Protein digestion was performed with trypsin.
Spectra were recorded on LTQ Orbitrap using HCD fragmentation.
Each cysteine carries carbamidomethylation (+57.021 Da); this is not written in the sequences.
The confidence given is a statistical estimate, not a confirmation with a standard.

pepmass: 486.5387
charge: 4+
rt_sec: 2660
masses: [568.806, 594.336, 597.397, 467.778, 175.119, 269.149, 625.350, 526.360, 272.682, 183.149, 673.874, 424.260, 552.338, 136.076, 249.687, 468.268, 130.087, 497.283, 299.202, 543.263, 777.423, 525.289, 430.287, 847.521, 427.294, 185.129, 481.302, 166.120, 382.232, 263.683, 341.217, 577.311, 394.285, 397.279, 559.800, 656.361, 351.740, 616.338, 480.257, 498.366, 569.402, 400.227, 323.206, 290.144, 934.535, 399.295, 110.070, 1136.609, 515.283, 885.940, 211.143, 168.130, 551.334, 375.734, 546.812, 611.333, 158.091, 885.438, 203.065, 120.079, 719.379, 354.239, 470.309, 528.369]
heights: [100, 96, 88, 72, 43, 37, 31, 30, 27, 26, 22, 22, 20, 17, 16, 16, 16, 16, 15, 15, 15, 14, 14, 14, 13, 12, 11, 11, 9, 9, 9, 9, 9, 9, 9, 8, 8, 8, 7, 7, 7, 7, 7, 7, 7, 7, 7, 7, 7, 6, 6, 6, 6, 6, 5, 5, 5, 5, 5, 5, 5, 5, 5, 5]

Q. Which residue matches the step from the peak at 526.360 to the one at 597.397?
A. Spacing 71.037 -> alanine (A), residue mass 71.037.

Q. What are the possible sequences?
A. (me2)-EK(me2)IVAPISDSPK(me2)PPPQR
ID confidence: 90%

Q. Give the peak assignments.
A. 130.087: a1, 158.091: y1-NH3, 175.119: y1, 183.149: int PI-CO, 203.065: int SD, 211.143: int PI, 263.683: b4++, 299.202: b5++, 323.206: int SPK(me2)-H2O, 341.217: int SPK(me2), 375.734: y6++, 399.295: a3, 400.227: y3, 424.260: y7++, 427.294: b3, 467.778: y8++, 480.257: y4-NH3, 497.283: y4, 498.366: a4, 525.289: y9++, 526.360: b4, 559.800: y10-H2O++, 568.806: y10++, 569.402: a5, 577.311: y5-NH3, 594.336: y5, 597.397: b5, 616.338: y11-H2O++, 625.350: y11++, 673.874: y12++, 847.521: y7, 934.535: y8, 1136.609: y10

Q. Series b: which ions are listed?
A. b3, b4 and b5.